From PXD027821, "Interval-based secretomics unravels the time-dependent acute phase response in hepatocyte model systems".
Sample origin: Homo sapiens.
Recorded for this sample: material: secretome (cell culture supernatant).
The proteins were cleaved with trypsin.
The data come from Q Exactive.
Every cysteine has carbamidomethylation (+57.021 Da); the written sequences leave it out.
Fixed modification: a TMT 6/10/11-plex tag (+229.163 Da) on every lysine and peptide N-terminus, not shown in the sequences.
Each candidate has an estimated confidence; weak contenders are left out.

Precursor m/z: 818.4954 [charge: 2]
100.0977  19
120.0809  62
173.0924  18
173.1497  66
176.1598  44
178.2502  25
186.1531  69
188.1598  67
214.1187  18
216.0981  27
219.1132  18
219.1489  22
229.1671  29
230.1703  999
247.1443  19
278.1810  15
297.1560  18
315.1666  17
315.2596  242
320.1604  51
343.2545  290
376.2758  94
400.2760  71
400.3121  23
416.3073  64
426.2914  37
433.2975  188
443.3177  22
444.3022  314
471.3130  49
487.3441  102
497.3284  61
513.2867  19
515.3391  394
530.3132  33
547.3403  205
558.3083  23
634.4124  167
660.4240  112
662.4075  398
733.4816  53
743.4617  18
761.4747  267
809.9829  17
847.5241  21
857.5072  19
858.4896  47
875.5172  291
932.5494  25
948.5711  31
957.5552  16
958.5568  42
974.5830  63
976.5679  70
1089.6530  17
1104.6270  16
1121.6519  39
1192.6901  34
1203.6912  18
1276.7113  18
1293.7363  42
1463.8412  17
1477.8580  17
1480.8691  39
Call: LTAFVNTLNGK [99%]
Formula: C69[13C]8H128N16[15N]2O20 | Monoisotopic mass: 1634.9761 Da | Error: +0.1 ppm | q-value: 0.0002 | Precursor neutral mass: 1634.976 Da
Fragment assignments: Imm-F (120.0809); internal TA (173.0924); internal VN (214.1187); internal NT (216.0981); internal AF (219.1132); internal FV-28 (219.1489); whole tag (230.1703); internal FV (247.1443); internal VNT-18 (297.1560); internal VNT (315.1666); a(1) (315.2596); internal TAF (320.1604); b(1) (343.2545); y(1) (376.2758); a(2) (416.3073); b(2)-18 (426.2914); y(2) (433.2975); b(2) (444.3022); a(3) (487.3441); b(3)-18 (497.3284); b(3) (515.3391); y(3)-17 (530.3132); y(3) (547.3403); a(4) (634.4124); y(4) (660.4240); b(4) (662.4075); a(5) (733.4816); b(5)-18 (743.4617); b(5) (761.4747); parent-17^2 (809.9829); a(6) (847.5241); b(6)-18 (857.5072); b(6)-17 (858.4896); b(6) (875.5172); a(7) (948.5711); y(7)-17 (957.5552); b(7)-18 (958.5568); y(7) (974.5830); b(7) (976.5679); b(8) (1089.6530); y(8)-17 (1104.6270); y(8) (1121.6519); y(9) (1192.6901); b(9) (1203.6912); y(10)-17 (1276.7113); y(10) (1293.7363)